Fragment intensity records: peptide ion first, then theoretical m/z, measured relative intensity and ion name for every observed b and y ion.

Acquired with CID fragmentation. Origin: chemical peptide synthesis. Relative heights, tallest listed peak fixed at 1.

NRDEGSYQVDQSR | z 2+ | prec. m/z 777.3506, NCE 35
mz:262.151 int:0.01 <y2>
mz:271.151 int:0.04 <b2>
mz:386.178 int:0.13 <b3>
mz:390.210 int:0.63 <y3>
mz:505.237 int:0.10 <y4>
mz:515.221 int:0.17 <b4>
mz:572.242 int:0.02 <b5>
mz:604.305 int:0.08 <y5>
mz:642.279 int:0.02 <y11++>
mz:659.274 int:0.03 <b6>
mz:690.295 int:0.01 <b12++>
mz:720.329 int:0.03 <y12++>
mz:732.363 int:0.08 <y6>
mz:822.338 int:0.05 <b7>
mz:895.427 int:0.08 <y7>
mz:950.396 int:0.09 <b8>
mz:982.459 int:0.04 <y8>
mz:1039.480 int:0.41 <y9>
mz:1049.465 int:0.13 <b9>
mz:1164.492 int:1.00 <b10>
mz:1168.523 int:0.23 <y10>
mz:1283.550 int:0.17 <y11>
mz:1292.550 int:0.05 <b11>
mz:1379.582 int:0.04 <b12>

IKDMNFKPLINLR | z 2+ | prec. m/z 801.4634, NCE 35
mz:357.213 int:0.03 <b3>
mz:375.186 int:0.02 <b6++>
mz:402.246 int:0.06 <y3>
mz:488.254 int:0.02 <b4>
mz:515.330 int:0.04 <y4>
mz:557.840 int:0.03 <y9++>
mz:600.844 int:0.02 <b10++>
mz:602.297 int:0.04 <b5>
mz:623.360 int:0.20 <y10++>
mz:628.414 int:0.03 <y5>
mz:680.874 int:0.33 <y11++>
mz:714.408 int:0.03 <b12++>
mz:725.467 int:1.00 <y6>
mz:744.921 int:0.10 <y12++>
mz:749.365 int:0.13 <b6>
mz:853.562 int:0.30 <y7>
mz:877.460 int:0.25 <b7>
mz:1000.630 int:0.20 <y8>
mz:1087.597 int:0.02 <b9>
mz:1114.673 int:0.15 <y9>
mz:1200.681 int:0.05 <b10>
mz:1245.714 int:0.08 <y10>
mz:1314.724 int:0.01 <b11>
mz:1360.741 int:0.07 <y11>
mz:1427.808 int:0.03 <b12>

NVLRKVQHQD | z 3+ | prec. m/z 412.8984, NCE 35
mz:214.119 int:0.08 <b2>
mz:262.103 int:0.06 <y2>
mz:313.648 int:0.05 <y5++>
mz:355.737 int:0.02 <b6++>
mz:399.162 int:0.06 <y3>
mz:455.746 int:0.03 <y7++>
mz:483.304 int:0.01 <b4>
mz:488.296 int:0.58 <b8++>
mz:512.288 int:1.00 <y8++>
mz:527.221 int:0.06 <y4>
mz:552.325 int:0.07 <b9++>
mz:561.823 int:0.06 <y9++>
mz:611.399 int:0.02 <b5>
mz:626.289 int:0.03 <y5>

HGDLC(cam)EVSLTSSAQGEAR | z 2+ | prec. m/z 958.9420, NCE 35
mz:310.115 int:0.05 <b3>
mz:423.199 int:0.06 <b4>
mz:432.220 int:0.06 <y4>
mz:553.775 int:0.01 <y11++>
mz:560.279 int:0.04 <y5>
mz:583.229 int:0.12 <b5>
mz:631.316 int:0.10 <y6>
mz:667.831 int:0.01 <y13++>
mz:712.272 int:0.21 <b6>
mz:718.348 int:0.16 <y7>
mz:805.380 int:0.40 <y8>
mz:811.340 int:0.49 <b7>
mz:836.368 int:0.02 <b16++>
mz:898.372 int:0.18 <b8>
mz:906.428 int:0.53 <y9>
mz:1011.456 int:0.23 <b9>
mz:1019.512 int:0.32 <y10>
mz:1106.544 int:1.00 <y11>
mz:1112.504 int:0.16 <b10>
mz:1199.536 int:0.06 <b11>
mz:1205.612 int:0.34 <y12>
mz:1286.568 int:0.03 <b12>
mz:1334.655 int:0.28 <y13>
mz:1357.605 int:0.06 <b13>
mz:1485.664 int:0.07 <b14>
mz:1494.685 int:0.32 <y14>
mz:1542.685 int:0.01 <b15>
mz:1607.769 int:0.23 <y15>
mz:1671.728 int:0.11 <b16>
mz:1722.796 int:0.21 <y16>
mz:1742.765 int:0.06 <b17>
mz:1779.818 int:0.14 <y17>

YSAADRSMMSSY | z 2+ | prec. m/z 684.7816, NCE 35
mz:251.103 int:0.11 <b2>
mz:269.113 int:0.27 <y2>
mz:322.140 int:0.02 <b3>
mz:356.145 int:0.20 <y3>
mz:376.172 int:0.05 <b7++>
mz:393.177 int:0.04 <b4>
mz:441.692 int:0.02 <b8++>
mz:487.186 int:0.14 <y4>
mz:488.697 int:0.03 <y8++>
mz:507.213 int:0.07 <b9++>
mz:508.204 int:0.06 <b5>
mz:524.215 int:0.01 <y9++>
mz:550.729 int:0.18 <b10++>
mz:559.734 int:0.09 <y10++>
mz:594.245 int:1.00 <b11++>
mz:603.250 int:0.11 <y11++>
mz:618.226 int:0.09 <y5>
mz:664.305 int:0.11 <b6>
mz:705.258 int:0.04 <y6>
mz:751.337 int:0.12 <b7>
mz:861.359 int:0.07 <y7>
mz:882.377 int:0.39 <b8>
mz:976.386 int:0.13 <y8>
mz:1013.418 int:0.78 <b9>
mz:1047.423 int:0.10 <y9>
mz:1100.450 int:0.37 <b10>
mz:1118.460 int:0.15 <y10>
mz:1187.482 int:0.15 <b11>
mz:1205.493 int:0.03 <y11>